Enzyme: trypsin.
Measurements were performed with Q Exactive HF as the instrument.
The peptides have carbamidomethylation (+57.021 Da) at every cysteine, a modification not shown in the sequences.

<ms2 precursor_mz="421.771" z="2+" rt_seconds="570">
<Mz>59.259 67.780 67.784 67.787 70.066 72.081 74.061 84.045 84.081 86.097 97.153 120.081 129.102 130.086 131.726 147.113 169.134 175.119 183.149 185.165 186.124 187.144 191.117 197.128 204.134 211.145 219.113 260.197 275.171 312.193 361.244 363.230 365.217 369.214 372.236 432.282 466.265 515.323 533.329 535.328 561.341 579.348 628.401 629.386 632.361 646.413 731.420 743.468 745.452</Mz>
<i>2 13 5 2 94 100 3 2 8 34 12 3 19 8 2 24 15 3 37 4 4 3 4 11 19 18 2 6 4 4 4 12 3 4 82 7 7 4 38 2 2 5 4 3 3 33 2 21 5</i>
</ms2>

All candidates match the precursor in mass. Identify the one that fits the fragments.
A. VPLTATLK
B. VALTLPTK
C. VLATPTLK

Option A, VPLTATLK. Looking at matched b and y ions, we get 9 for A, 3 for B and 5 for C.

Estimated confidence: 0.99
Interpreted peaks: 72.081 [Imm-V] | 70.066 [Imm-P] | 372.236 [y7^2] | 533.329 [y5] | 183.149 [internal-PL-28] | 86.097 [Imm-L/I] | 646.413 [y6] | 147.113 [y1] | 743.468 [y7] | 129.102 [y1-18] | 211.145 [internal-PL] | 169.134 [a2] | 363.230 [y7-18^2] | 197.128 [b2] | 130.086 [y1-17] | 84.081 [Imm-K-17] | 432.282 [y4] | 260.197 [y2] | 361.244 [y3] | 312.193 [internal-PLT] | 515.323 [y5-18] | 628.401 [y6-18] | 74.061 [Imm-T] | 629.386 [y6-17]